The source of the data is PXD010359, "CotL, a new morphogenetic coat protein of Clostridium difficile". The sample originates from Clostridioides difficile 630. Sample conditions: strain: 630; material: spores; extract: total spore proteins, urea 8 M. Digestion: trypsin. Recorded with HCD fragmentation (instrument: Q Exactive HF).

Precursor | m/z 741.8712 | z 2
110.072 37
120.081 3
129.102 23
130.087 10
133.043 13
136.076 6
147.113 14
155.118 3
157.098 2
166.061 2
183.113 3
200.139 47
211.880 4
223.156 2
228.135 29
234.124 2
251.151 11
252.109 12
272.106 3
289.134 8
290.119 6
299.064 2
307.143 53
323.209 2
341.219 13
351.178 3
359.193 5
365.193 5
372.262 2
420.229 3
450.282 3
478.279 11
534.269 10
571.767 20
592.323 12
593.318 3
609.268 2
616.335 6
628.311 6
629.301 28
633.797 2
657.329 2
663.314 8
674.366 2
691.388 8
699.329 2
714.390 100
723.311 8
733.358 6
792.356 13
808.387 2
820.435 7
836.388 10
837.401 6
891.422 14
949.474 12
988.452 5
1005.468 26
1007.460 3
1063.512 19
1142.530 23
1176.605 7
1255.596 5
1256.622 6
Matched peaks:
147.113 y1
307.143 y2
420.229 y3
534.269 y4
663.314 y5
792.356 y6
891.422 y7
1005.468 y8
1142.530 y9
571.767 y9 2+
628.311 y10 2+
228.135 b2
341.219 b3
478.279 b4
592.323 b5
691.388 b6
820.435 b7
949.474 b8
1063.512 b9
1176.605 b10
129.102 y1-H2O
130.087 y1-NH3
289.134 y2-H2O
290.119 y2-NH3
988.452 y8-NH3
323.209 b3-H2O
674.366 b6-NH3
200.139 a2
450.282 a4
733.358 p-NH3 2+
223.156 internal LH-CO
251.151 internal LH
252.109 internal HN
351.178 internal HNV
365.193 internal LHN
110.072 imm. H
133.043 imm. C(cam)
ID: NLLHNVEENIC(+57.02)K - near certain
Mods: carbamidomethylation on C11
Chemical formula: C62H103N19O21S
Monoisotopic mass: 1481.7297 Da
Intensity explained: 69%
Cleavages seen: 10 of 11
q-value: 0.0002
Neutral mass: 1481.728 Da
Order not fixed by the main ion series: N1-L2